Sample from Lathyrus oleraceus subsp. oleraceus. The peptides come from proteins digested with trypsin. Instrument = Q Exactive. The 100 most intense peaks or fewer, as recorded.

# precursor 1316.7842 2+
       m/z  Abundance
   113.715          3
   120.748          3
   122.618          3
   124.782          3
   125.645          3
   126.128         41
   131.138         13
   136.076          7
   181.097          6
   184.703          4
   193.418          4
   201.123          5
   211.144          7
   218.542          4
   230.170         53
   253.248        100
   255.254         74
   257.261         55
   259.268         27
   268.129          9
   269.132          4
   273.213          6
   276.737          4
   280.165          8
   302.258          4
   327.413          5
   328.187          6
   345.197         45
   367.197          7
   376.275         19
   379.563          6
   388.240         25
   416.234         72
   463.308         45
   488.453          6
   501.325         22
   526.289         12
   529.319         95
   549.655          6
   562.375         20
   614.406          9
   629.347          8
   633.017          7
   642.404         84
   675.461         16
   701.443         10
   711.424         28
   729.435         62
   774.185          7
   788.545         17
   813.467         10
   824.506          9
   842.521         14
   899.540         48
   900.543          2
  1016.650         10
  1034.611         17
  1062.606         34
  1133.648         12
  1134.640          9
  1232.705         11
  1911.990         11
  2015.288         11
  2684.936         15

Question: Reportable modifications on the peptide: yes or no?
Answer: Yes, report a TMT 6/10/11-plex tag on the N-terminus and a TMT 6/10/11-plex tag on K21.

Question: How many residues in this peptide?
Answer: It has 21 residues.

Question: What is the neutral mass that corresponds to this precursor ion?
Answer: In daltons, 2631.554, from (m/z − 1.00728) × 2.

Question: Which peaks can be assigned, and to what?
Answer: [(376.275, "y1"), (463.308, "y2"), (562.375, "y3"), (675.461, "y4"), (788.545, "y5"), (1016.650, "y7"), (345.197, "b1"), (416.234, "b2"), (529.319, "b3"), (642.404, "b4"), (729.435, "b5"), (842.521, "b6"), (899.540, "b7"), (1062.606, "b8"), (1133.648, "b9"), (1232.705, "b10"), (711.424, "b5-18"), (824.506, "b6-18"), (388.240, "a2"), (501.325, "a3"), (614.406, "a4"), (701.443, "a5"), (1034.611, "a8"), (201.123, "internal-LS"), (328.187, "internal-VLD"), (526.289, "internal-PTVLD"), (136.076, "Y immonium"), (230.170, "whole tag"), (126.128, "reporter"), (131.138, "reporter"), (900.543, "b7 13C")]

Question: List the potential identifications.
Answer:
- [+229.1629]-DALLSLGYAVSPTVLDLLVSK[+229.1629] 0.99